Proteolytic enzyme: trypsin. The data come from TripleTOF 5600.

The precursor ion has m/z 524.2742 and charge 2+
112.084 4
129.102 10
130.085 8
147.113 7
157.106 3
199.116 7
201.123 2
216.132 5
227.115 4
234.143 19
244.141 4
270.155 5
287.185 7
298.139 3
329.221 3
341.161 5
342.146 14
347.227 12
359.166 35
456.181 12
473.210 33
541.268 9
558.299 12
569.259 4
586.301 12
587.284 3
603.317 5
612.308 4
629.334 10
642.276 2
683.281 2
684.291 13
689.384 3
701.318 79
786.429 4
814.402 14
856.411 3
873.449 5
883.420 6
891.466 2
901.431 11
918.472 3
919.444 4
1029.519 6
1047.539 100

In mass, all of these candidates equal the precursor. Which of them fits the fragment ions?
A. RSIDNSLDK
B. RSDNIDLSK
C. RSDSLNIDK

Choice B, RSDNIDLSK. Matches among the b and y ions: 4 for A, 11 for B and 5 for C.

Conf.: very strong
Ions assigned: 1047.539 [parent], 701.318 [b6], 359.166 [b3], 473.210 [b4], 234.143 [y2], 814.402 [b7], 342.146 [b3-17], 684.291 [b6-17], 586.301 [b5], 456.181 [b4-17], 558.299 [a5], 347.227 [y3], 901.431 [b8], 129.102 [y1-18], 130.085 [y1-17], 147.113 [y1], 883.420 [b8-18], 216.132 [y2-18], 341.161 [b3-18], 569.259 [b5-17], 227.115 [b2-17], 244.141 [b2], 329.221 [y3-18], 689.384 [y6], 201.123 [internal LS]